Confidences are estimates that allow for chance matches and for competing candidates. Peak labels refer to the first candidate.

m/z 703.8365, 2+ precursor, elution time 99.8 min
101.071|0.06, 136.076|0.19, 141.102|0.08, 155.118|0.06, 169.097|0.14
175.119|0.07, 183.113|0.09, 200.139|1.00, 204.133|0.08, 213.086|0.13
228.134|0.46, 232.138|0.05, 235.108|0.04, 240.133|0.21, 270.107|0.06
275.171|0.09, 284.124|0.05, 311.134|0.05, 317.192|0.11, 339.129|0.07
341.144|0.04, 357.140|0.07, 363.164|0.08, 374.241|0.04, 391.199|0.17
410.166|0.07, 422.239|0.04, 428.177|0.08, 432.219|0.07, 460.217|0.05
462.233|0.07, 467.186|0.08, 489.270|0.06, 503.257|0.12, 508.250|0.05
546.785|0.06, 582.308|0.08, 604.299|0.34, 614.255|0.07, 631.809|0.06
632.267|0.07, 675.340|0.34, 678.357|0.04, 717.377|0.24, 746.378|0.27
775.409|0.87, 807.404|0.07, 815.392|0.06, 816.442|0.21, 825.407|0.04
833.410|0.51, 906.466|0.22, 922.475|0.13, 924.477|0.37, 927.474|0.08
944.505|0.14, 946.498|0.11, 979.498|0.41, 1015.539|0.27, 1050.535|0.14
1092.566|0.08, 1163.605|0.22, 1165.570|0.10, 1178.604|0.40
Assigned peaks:
| m/z | ion |
|---|---|
| 175.119 | y1 |
| 232.138 | y2 |
| 508.250 | y4 |
| 678.357 | y6 |
| 775.409 | y7 |
| 922.475 | y8 |
| 979.498 | y9 |
| 1050.535 | y10 |
| 1165.570 | y11 |
| 631.809 | y12(2+) |
| 357.140 | b4 |
| 428.177 | b5 |
| 632.267 | b7 |
| 339.129 | b4-18 |
| 410.166 | b5-18 |
| 467.186 | b6-18 |
| 614.255 | b7-18 |
| 270.107 | internal-GPD |
| 284.124 | internal-PDA |
| 341.144 | internal-GPDA |
Best hit: SGPDAGFPGLFEGR
ID confidence: 99%
Next best: none close
Molecular formula: C63H91N17O20 | Calculated mass: 1405.6626 Da | Share of listed intensity explained: 25% | Backbone bonds with an ion: 10 of 13 | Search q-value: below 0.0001 | Observed mass: 1405.658 Da
Probable second peptide in the scan: NIYAQVIDDVAGK (2+), giving y2 204.133, b2 228.134, y3 275.171, y4 374.241, b3 391.199, b4 462.233, y7 717.377, y8 816.442, y9 944.505, y10 1015.539, y11 1178.604

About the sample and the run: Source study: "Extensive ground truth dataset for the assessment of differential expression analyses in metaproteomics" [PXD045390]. Digestion was done with trypsin. The instrument was Orbitrap Exploris 480, and the fragmentation method was HCD.